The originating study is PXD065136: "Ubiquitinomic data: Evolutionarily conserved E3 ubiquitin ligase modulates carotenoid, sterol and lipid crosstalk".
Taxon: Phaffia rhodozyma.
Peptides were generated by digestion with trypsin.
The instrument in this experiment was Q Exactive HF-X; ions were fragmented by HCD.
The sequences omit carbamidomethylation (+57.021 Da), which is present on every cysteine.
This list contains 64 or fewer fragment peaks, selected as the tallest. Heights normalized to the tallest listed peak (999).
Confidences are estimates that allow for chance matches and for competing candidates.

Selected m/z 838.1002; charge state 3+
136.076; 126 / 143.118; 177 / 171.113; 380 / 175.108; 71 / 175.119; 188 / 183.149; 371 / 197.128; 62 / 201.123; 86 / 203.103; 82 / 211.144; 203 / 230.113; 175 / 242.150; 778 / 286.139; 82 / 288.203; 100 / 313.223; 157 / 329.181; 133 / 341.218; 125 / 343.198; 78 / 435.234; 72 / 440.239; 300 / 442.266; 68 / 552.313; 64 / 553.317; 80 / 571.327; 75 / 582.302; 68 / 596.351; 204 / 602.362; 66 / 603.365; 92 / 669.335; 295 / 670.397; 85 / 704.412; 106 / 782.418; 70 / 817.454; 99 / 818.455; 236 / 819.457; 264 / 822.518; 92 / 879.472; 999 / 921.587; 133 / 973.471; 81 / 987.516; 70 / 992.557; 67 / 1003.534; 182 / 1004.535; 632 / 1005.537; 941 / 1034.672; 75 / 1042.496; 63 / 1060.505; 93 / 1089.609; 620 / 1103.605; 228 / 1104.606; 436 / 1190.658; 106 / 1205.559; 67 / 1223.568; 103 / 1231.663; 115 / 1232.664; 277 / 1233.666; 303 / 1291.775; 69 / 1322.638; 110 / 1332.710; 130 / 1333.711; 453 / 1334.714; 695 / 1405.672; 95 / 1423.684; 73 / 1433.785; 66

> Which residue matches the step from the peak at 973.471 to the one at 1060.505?
Measured gap 87.034 versus residue mass 87.032: a match to serine (S).

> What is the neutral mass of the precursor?
Multiplying (m/z − 1.00728) by 3 gives a neutral mass of 2511.279 Da.

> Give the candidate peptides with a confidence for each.
TTTFQSGHLSYVTPLPISFPYR [very high]

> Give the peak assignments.
136.076: imm Y | 175.108: a2+ | 175.119: y1+ | 203.103: b2+ | 286.139: b3-H2O+ | 435.234: y3+ | 440.239: y7++ | 582.302: y4+ | 669.335: y5+ | 782.418: y6+ | 879.472: y7+ | 973.471: b9+ | 992.557: y8+ | 1042.496: b10-H2O+ | 1060.505: b10+ | 1089.609: y9+ | 1190.658: y10+ | 1205.559: b11-H2O+ | 1223.568: b11+ | 1322.638: b12+ | 1405.672: b13-H2O+ | 1423.684: b13+

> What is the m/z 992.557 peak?
m/z 992.557 is identified as y8+, representing the last 8 residues (LPISFPYR), charge 1+.